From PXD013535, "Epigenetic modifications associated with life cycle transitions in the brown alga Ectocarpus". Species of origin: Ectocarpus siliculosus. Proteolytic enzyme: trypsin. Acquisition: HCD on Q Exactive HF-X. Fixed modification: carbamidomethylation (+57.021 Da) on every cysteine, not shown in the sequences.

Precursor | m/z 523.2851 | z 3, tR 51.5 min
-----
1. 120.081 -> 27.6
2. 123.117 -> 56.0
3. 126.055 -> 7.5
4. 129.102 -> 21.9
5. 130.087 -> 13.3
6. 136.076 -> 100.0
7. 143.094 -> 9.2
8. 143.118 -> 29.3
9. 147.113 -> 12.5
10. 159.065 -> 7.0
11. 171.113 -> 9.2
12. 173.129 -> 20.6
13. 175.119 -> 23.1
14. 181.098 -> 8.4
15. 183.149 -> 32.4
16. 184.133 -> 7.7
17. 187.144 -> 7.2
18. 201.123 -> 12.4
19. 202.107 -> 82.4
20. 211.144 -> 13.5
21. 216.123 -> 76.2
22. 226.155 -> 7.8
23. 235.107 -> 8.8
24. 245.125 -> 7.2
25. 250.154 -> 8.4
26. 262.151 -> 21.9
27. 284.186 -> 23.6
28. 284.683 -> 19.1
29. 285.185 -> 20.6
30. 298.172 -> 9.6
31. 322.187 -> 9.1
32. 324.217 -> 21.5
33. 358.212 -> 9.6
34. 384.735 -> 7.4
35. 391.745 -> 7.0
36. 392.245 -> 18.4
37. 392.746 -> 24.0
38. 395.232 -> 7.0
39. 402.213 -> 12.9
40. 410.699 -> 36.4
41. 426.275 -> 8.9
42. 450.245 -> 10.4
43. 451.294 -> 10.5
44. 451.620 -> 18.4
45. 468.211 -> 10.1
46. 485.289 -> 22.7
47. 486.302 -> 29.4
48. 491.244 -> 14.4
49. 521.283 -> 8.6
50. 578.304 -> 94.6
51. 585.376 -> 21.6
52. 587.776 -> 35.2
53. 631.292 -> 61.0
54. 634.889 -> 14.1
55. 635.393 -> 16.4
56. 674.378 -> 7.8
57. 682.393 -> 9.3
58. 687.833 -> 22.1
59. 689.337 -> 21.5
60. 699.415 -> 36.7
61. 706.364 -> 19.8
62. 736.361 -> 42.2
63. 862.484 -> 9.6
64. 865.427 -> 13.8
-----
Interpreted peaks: 175.119 y1 +R, 322.187 y2 +F, 450.245 y3 +Q, 521.283 y4 +A, 578.304 y5 +G, 706.364 y6 +Q, 226.155 b2 +KP, 585.376 b5 +FLV, 699.415 b6 +N, 862.484 b7 +Y, 689.337 y6-NH3, 284.186 b5-H2O^2+, 682.393 b6-NH3, 358.212 int(PFL), 120.081 imm(F), 136.076 imm(Y)
Proposed peptide: KPFLVNYQGAQFR, 99%
PTMs: none
Elemental formula: C74H110N20O18
Theoretical neutral mass: 1566.8307 Da
Mass error: +1.8 ppm
Explained intensity: 31%
Bonds covered: 9 of 12
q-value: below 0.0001
Protein match: DUF1995 domain-containing protein (Esi_0000_0349, D8LBB0)
Measured neutral mass: 1566.833 Da
Stretches of unproven order: K1-P2, F3-V5